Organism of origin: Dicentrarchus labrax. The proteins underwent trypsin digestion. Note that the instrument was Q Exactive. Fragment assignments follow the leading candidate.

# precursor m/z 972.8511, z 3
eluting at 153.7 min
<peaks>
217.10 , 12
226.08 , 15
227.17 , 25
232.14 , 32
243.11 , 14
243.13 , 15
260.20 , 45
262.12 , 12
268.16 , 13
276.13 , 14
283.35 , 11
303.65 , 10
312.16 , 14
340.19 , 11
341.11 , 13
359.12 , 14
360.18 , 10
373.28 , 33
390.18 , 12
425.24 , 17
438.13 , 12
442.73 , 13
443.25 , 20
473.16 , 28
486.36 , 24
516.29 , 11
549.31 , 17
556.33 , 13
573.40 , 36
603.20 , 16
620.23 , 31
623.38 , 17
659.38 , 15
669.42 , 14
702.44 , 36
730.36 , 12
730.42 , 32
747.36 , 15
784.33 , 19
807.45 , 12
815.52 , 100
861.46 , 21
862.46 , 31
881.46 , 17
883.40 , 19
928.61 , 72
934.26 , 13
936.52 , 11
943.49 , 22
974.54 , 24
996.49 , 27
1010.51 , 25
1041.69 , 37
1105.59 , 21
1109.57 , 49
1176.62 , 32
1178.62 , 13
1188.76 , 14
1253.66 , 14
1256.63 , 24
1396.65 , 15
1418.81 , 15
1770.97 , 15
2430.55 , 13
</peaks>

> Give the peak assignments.
260.20 y_2 +LK, 373.28 y_3 +I, 486.36 y_4 +I, 573.40 y_5 +S, 702.44 y_6 +E, 815.52 y_7 +L, 928.61 y_8 +L, 1041.69 y_9 +L, 1188.76 y_10 +F, 1418.81 y_12 +DD, 227.17 b_2 +II, 623.38 b_6, 881.46 b_8 +EE, 1010.51 b_9 +E, 1109.57 b_10 +V, 1256.63 b_11 +F, 243.11 internal NQ, 243.13 internal LE, 262.12 internal FN, 268.16 internal IGP, 340.19 internal PLE, 359.12 internal QDD, 390.18 internal FNQ, 443.25 internal LLES, 473.16 internal NQDD

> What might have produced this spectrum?
IIGPLEEEEVFNQDDFLLLESIILK [0.99]